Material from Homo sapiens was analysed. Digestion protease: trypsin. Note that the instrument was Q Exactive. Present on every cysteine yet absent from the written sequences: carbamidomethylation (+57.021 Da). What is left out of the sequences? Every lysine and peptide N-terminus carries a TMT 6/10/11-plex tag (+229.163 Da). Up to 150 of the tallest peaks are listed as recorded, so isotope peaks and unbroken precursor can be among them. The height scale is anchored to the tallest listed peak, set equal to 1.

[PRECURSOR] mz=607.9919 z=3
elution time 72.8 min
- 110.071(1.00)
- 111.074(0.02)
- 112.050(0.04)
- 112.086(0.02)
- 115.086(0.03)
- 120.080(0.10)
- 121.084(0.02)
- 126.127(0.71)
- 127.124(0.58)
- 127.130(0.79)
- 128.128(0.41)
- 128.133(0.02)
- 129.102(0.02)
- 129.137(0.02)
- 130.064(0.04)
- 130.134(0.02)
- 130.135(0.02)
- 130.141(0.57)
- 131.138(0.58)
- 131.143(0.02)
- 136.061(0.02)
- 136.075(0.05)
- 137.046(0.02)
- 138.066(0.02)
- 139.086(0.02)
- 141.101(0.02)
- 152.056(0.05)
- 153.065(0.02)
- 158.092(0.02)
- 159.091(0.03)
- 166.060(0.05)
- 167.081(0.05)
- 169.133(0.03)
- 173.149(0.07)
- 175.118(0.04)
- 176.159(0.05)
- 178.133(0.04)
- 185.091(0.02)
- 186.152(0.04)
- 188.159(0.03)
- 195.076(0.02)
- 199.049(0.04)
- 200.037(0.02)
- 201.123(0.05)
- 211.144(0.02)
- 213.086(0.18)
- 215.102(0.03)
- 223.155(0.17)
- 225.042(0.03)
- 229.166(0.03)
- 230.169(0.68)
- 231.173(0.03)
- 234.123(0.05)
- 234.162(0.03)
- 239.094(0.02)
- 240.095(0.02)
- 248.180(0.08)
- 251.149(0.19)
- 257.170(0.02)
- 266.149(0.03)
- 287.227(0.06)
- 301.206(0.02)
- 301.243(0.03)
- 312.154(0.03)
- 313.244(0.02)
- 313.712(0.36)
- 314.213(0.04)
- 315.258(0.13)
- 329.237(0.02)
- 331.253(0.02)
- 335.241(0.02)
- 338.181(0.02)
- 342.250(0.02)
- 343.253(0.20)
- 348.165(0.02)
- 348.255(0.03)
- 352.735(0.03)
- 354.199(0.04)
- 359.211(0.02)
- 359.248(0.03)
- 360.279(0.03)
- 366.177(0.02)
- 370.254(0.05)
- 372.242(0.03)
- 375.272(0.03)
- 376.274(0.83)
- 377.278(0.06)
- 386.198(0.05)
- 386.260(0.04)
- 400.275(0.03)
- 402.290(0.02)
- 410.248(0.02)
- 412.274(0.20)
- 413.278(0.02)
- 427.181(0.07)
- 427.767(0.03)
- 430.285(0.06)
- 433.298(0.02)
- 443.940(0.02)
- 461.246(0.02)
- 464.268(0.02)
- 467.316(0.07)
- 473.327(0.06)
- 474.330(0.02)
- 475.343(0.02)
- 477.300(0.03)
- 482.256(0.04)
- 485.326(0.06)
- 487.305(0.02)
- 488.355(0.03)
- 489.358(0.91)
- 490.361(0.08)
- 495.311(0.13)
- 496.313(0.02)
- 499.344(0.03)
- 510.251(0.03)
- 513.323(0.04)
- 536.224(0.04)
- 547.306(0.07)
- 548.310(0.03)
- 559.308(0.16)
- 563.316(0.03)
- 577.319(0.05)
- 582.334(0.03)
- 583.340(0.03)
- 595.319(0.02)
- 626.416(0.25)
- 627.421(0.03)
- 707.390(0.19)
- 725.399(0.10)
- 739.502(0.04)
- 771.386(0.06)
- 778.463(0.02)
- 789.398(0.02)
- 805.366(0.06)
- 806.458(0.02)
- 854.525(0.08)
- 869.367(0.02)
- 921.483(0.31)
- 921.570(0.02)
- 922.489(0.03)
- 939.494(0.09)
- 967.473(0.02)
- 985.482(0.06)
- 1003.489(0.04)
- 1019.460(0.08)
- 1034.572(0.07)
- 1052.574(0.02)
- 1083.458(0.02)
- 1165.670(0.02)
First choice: IS(+79.97)M(+15.99)PDVDLHLK
Confidence: high, 99%
Modified residues: phosphorylation on S2 and oxidation on M3
Elemental formula: C72[13C]8H135N16[15N]2O25PS
Mass error: +1.4 ppm
Explained intensity: 73%
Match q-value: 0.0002
Observed mass: 1820.954 Da
Order not shown by the fragments: P4-D5
Fragment ions: 110.071 immonium H, 111.074 immonium H isotope, 126.127 tag reporter, 127.124 tag reporter, 127.130 tag reporter, 128.128 tag reporter, 128.133 tag reporter, 129.137 tag reporter, 130.134 tag reporter, 130.135 tag reporter, 130.141 tag reporter, 131.138 tag reporter, 131.143 tag reporter, 185.091 int. PD-CO, 213.086 int. PD, 215.102 int. DV, 223.155 int. LH-CO, 230.169 intact tag, 231.173 intact tag isotope, 251.149 int. LH, 312.154 int. PDV, 313.712 y3 2+, 314.213 y3 2+ isotope, 315.258 a1, 343.253 b1, 359.248 y1-NH3, 366.177 int. DLH, 370.254 y4 2+, 376.274 y1, 377.278 y1 isotope, 412.274 b2-H3PO4, 413.278 b2-H3PO4 isotope, 427.181 int. PDVD, 427.767 y5 2+, 477.300 y6 2+, 482.256 a2, 489.358 y2, 490.361 y2 isotope, 510.251 b2, 559.308 b3-H3PO4, 583.340 y8 2+, 626.416 y3, 627.421 y3 isotope, 739.502 y4, 771.386 b5-H3PO4, 805.366 b5-CH4SO, 854.525 y5, 869.367 b5, 985.482 b7-H3PO4, 1019.460 b7-CH4SO, 1083.458 b7, 1165.670 y8